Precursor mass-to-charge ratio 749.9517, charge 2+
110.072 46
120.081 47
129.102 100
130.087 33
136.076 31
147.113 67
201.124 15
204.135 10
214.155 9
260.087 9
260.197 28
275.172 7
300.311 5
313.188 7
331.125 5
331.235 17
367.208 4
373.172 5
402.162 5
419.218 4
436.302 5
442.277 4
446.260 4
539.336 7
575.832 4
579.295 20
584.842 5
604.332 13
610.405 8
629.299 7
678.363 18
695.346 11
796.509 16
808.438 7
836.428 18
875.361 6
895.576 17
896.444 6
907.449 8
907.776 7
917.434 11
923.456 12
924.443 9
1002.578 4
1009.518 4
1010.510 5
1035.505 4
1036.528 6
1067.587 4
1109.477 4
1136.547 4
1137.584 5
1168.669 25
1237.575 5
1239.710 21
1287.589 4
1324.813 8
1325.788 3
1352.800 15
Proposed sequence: LRNILSVVGTDALK (prob. 0.99)
PTMs: none
Elemental formula: C66H119N19O20
Monoisotopic mass: 1497.8879 Da
Matched intensity: 49%
Backbone bonds with an ion: 8 of 13
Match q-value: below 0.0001
Protein match: U4/U6 small nuclear ribonucleoprotein Prp4 (Prpf4, Q9DAW6)
Location: 132-145
Protein's organism: Mus musculus
Measured neutral mass: 1497.889 Da
Stretches of unproven order: L1-I4, S6-V7, G9-T10
Fragment matches:
129.10 y(1)-H2O
130.09 y(1)-NH3
147.11 y(1)
260.20 y(2)
331.24 y(3)
367.21 b(3)-NH3
373.17 internal VGTD
446.26 y(4)
575.83 b(11)-H2O²⁺
584.84 b(11)²⁺
604.33 y(6)
610.41 b(5)
796.51 b(7)
895.58 b(8)
1002.58 y(10)
1168.67 b(11)
1239.71 b(12)
1352.80 b(13)

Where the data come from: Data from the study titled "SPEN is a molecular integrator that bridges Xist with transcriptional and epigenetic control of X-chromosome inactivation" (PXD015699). Species: Mus musculus. Proteolysis: trypsin. Note that the data were acquired on Q Exactive HF-X with HCD fragmentation.